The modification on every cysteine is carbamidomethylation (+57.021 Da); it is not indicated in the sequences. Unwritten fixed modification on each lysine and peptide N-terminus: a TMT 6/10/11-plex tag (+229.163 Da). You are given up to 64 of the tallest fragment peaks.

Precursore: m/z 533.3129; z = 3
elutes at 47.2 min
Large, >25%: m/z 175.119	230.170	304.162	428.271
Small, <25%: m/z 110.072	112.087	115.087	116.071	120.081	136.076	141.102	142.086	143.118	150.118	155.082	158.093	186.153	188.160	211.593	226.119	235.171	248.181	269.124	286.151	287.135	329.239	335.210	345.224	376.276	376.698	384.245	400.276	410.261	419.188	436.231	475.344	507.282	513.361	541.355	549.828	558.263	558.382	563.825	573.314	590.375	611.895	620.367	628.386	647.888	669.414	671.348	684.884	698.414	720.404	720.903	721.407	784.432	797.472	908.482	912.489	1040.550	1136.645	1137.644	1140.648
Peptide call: PTIQQLIRDER
P(correct): 99%
Elemental formula: C66[13C]4H121N20[15N]O21 | Monoisotopic mass: 1596.9150 Da | Precursor error: +1.1 ppm | Explained intensity: 60% | Cleavages seen: 7 of 10 | Observed mass: 1596.917 Da | Order taken from the database: P1-T2, L6-R8
Ions assigned: y1 +R at 175.119 | y2 +E at 304.162 | y3 +D at 419.188 | b2 +PT at 428.271 | b3 +I at 541.355 | b4 +Q at 669.414 | b5 +Q at 797.472 | b8^2 +LIR at 590.375 | b9^2 +D at 647.888 | y1-NH3 at 158.093 | y2-H2O at 286.151 | y2-NH3 at 287.135 | y4-NH3 at 558.263 | y5-NH3 at 671.348 | y6-NH3 at 784.432 | y7-NH3 at 912.489 | y8-NH3 at 1040.550 | b2-H2O at 410.261 | a2 at 400.276 | a3 at 513.361 | immonium R-NH3 at 112.087 | whole tag at 230.170

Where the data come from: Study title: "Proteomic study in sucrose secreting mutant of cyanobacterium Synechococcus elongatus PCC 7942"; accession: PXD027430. Origin (species): Synechococcus elongatus PCC 7942 = FACHB-805. Protein pellets digested with trypsin in ammonium bicarbonate/trifluoroethanol after TCEP/iodoacetamide; C18 StageTip cleanup; TMT labelling, pooled, SepPak cleanup; nanoLC C18 125 min gradient; Q Exactive HF-X, top-10 HCD. Conditions of this sample: strain: PCC 7942. The proteins were cleaved with trypsin.